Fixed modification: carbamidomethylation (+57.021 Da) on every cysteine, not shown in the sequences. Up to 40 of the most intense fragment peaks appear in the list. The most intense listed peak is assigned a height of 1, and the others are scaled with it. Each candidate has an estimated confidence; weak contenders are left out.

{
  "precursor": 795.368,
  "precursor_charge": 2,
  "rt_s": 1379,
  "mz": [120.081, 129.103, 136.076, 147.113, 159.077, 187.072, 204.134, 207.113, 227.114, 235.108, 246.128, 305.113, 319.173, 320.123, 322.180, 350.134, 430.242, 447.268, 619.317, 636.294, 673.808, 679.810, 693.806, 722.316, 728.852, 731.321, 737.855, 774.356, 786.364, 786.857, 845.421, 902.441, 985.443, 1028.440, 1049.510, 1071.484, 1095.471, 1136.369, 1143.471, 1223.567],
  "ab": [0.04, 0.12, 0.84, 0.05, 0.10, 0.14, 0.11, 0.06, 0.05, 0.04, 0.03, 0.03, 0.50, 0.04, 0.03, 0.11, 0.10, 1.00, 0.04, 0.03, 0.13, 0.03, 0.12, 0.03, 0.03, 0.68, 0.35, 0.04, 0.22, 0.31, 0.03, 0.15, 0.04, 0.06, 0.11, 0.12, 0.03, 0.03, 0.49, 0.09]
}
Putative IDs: {"DAYSSFGSRGDSRGK": 0.99}
Modifications: none
Calculated mass: 1588.7230 Da
Explained intensity: 72%
Bond coverage: 8 of 14
Source protein: ATP-dependent RNA helicase DDX3X (Ddx3x, Q62167)
Residues: 67-81
Observed mass: 1588.721 Da
Residues the ladder does not order: S4-R9, S12-R13
Peak assignments: Imm-F 120.08, y1-H2O 129.10, Imm-Y 136.08, y1 147.11, a2 159.08, b2 187.07, y2 204.13, int. AY-CO 207.11, int. AY 235.11, b3 350.13, y4-NH3 430.24, y4 447.27, y6 619.32, b13²⁺ 693.81, b14²⁺ 722.32, y14-H2O²⁺ 728.85, y14²⁺ 737.86, p-H2O²⁺ 786.36, p-NH3²⁺ 786.86, y8-NH3 845.42, y9-NH3 902.44, b10 1028.44, y10-NH3 1049.51, b11 1143.47, y12-NH3 1223.57

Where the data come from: The material is from Mus musculus. Conditions of this sample: fraction: SAX fraction pH 11. Protein digestion was performed with trypsin. Ion dissociation was performed by HCD.